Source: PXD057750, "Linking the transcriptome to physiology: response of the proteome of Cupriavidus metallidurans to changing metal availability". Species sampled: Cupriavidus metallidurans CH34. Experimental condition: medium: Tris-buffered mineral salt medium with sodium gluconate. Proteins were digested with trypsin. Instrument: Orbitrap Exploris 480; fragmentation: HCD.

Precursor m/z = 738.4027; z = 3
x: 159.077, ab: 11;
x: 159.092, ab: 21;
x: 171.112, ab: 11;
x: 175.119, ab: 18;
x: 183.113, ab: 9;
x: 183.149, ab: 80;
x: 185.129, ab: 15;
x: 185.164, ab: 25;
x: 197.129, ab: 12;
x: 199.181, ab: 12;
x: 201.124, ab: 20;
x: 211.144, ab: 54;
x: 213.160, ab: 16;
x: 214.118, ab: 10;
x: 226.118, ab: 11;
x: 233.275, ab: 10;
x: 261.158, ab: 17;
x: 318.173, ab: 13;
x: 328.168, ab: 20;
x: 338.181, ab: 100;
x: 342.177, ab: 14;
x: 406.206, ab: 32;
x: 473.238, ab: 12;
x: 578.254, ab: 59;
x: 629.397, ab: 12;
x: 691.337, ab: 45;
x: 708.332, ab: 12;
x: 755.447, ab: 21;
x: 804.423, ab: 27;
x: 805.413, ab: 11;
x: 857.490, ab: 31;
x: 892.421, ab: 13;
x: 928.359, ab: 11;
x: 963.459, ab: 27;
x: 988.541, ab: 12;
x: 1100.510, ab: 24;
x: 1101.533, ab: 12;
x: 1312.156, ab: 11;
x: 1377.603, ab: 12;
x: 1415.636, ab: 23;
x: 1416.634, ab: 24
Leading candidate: VNQLGWTALLEAIILGDGSSR 90%
Modifications: none | Chemical formula: C98H161N27O31 | Monoisotopic mass: 2212.1852 Da | Error: +0.5 ppm | Intensity explained: 25% | Bond coverage: 8 of 20 | Protein match: Ankyrin repeat harboring signal peptide protein (Rmet_2634, Q1LK15) | Protein's organism: Cupriavidus metallidurans | Observed mass: 2212.186 Da | Residues the ladder does not order: V1-N2, L4-E11, A12-I13, G16-D17, G18-S20
Annotation: 578.254 [y6], 691.337 [y7], 406.206 [y4], 804.423 [y8], 159.092 [imm(W)], 175.119 [y1], 342.177 [b3], 988.541 [y10], 214.118 [b2]